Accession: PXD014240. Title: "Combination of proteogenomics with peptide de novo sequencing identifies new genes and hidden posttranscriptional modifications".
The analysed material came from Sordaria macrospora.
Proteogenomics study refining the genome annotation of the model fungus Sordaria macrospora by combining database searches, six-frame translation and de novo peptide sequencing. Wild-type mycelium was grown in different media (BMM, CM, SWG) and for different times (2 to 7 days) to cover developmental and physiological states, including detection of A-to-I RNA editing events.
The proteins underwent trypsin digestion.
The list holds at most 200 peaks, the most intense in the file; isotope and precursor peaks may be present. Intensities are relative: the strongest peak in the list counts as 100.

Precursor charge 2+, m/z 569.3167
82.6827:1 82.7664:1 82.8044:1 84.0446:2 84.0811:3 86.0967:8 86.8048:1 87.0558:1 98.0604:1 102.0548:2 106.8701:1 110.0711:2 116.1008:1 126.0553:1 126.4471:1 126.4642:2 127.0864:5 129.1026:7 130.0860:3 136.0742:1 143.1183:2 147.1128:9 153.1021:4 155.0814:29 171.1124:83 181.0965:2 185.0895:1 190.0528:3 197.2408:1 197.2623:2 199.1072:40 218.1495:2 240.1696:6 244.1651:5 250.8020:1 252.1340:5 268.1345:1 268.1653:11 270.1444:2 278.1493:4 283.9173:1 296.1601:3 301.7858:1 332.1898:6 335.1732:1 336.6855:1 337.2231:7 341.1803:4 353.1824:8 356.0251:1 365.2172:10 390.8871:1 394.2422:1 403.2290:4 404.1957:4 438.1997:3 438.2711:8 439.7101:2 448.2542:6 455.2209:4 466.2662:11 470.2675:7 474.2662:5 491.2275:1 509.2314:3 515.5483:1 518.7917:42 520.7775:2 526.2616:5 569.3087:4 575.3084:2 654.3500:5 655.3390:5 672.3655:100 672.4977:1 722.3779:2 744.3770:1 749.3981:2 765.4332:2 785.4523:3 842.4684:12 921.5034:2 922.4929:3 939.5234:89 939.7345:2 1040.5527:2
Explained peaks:
| m/z | ion |
|---|---|
| 147.1128 | y1 +K |
| 842.4684 | y7 |
| 939.5234 | y8 +P |
| 470.2675 | y8^2+ |
| 518.7917 | y9^2+ +P |
| 199.1072 | b2 +TP |
| 296.1601 | b3 +P |
| 129.1026 | y1-18 |
| 130.0860 | y1-17 |
| 922.4929 | y8-17 |
| 181.0965 | b2-18 |
| 278.1493 | b3-18 |
| 171.1124 | a2 |
| 268.1653 | a3 |
| 84.0811 | imm K-17 |
| 86.0967 | imm L/I |
| 110.0711 | imm H |
Best candidate: TPPDTHKTLK
Certainty: 0.90
Calculated monoisotopic mass: 1136.6190 Da | Precursor error: -0.1 ppm | Cleavages seen: 4 of 9 | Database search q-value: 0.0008 | Organism: Sordaria macrospora